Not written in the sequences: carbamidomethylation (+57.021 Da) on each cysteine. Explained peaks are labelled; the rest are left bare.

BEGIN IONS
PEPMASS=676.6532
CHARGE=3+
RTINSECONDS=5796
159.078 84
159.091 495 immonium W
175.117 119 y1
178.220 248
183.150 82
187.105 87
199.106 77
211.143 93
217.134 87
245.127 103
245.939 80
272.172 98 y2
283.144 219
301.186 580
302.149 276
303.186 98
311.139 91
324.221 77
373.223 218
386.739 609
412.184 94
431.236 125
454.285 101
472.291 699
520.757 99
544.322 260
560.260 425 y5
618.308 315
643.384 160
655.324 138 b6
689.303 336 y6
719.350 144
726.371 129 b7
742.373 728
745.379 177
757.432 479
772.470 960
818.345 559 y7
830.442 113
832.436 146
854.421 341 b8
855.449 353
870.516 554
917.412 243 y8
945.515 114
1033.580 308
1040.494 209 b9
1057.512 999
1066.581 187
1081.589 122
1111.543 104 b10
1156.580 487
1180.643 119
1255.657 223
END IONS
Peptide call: SPLEVEAQWAVEEGACPR - confident, 99%
Modified residues: only the fixed ones | Formula: C87H134N24O30S | Calculated monoisotopic mass: 2026.9418 Da | Intensity explained: 22% | Bonds covered: 10 of 17 | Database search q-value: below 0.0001 | Organism: Homo sapiens | Neutral mass: 2026.938 Da | Residues the ladder does not order: S1-E6, G14-C16
Further peaks fit a co-eluting peptide: KAQDEGLLSDVVPFKVPGK, 3+, precursor 676.38. Ions: y3 = 301.186, b7 = 742.373, y7 = 772.470, b10 = 1057.512, b11 = 1156.580, b12 = 1255.657

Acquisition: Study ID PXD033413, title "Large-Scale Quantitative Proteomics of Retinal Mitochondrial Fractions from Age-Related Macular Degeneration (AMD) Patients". The biological source of the sample is Homo sapiens. The sample: material: retinal pigment epithelium, organelle-enriched fraction; clinical group: no AMD (Minnesota Grading System stage 1). Digested with trypsin. Acquisition was done on Orbitrap Fusion Lumos.